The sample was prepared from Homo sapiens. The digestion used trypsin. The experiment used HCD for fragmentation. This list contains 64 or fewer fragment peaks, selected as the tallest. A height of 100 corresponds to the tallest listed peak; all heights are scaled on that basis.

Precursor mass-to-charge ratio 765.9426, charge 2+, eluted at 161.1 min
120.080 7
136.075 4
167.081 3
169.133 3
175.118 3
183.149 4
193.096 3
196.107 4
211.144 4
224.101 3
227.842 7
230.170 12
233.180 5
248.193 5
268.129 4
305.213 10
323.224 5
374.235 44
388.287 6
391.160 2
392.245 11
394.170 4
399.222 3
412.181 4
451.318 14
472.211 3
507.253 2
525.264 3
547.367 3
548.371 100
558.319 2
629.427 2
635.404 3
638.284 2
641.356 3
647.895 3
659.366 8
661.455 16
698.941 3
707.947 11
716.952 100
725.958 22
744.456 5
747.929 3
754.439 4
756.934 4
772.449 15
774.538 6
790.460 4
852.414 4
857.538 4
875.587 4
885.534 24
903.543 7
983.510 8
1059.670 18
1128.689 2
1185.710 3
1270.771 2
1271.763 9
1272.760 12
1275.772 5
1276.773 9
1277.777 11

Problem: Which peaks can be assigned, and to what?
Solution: y1 (451.318) | y2 (548.371) | y3 (661.455) | y4 (774.538) | y5 (875.587) | y7 (1059.670) | b1 (472.211) | b6 (983.510) | b3-H3PO4 (558.319) | b3-H2O (638.284) | b4-H3PO4 (659.366) | b5-H3PO4 (772.449) | b5-H2O (852.414) | b6-H3PO4 (885.534) | prec-H3PO4(2+) (716.952) | prec-H2O(2+) (756.934) | internal LP-CO (183.149) | internal LP (211.144) | internal PSTL (399.222) | whole tag (305.213)

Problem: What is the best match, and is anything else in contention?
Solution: (+304.21)-S(+79.97)PSTLLPK(+304.21)
Posterior probability: 99%
Alternative assignments: -

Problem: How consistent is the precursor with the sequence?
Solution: Theoretical m/z = 765.9430, thus error = -0.6 ppm.

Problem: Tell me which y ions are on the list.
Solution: y1, y2, y3, y4, y5 and y7.

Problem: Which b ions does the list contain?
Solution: b1 and b6.

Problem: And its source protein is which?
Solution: Microtubule-associated protein 4 (MAP4, P27816), residues 825 to 832.